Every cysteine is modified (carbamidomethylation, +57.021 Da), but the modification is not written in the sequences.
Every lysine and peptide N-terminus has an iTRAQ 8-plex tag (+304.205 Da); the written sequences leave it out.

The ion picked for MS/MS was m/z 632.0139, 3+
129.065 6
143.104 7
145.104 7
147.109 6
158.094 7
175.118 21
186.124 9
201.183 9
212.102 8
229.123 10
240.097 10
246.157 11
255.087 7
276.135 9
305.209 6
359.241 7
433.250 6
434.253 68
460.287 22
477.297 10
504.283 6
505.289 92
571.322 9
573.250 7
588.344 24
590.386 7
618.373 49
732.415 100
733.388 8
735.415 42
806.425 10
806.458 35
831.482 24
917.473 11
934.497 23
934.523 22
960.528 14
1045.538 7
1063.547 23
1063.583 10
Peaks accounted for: b4 732.415, b2 505.289, b1 434.253, b3 618.373, y6 735.415, y7 806.458, b5 831.482, y5 588.344, y9 1063.547, y4 460.287, y1 175.118, b6 960.528, y8-NH3 917.473, y2 246.157, a2 477.297, FQ internal 276.135, y5-NH3 571.322, y3 359.241, y9-H2O 1045.538, y1-NH3 158.094, a3 590.386, tag ion 305.209
Ranked matches:
- EAINVEQAFQTIAR (confidence 0.99)
Formula: C76[13C]7H136N23[15N]O26
Intensity explained: 78%
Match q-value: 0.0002
From protein: Ras-related protein Rab-7a (Rab7a, P51150)
Organism: Mus musculus
Residues the ladder does not order: none

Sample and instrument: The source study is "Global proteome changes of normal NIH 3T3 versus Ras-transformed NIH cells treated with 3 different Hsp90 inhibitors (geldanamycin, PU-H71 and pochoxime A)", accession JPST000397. Source organism: Mus musculus. Sample details: material: cultured fibroblast cells; time: 24 h treatment; medium: DMEM with 10% fetal bovine serum; mixed in run: normal NIH-3T3 and Ras-transformed NIH-3T3 cells treated with vehicle (DMSO), geldanamycin, PU-H71 or pochoxime A. The enzyme used for digestion was trypsin. The mass spectrometer was TripleTOF 5600.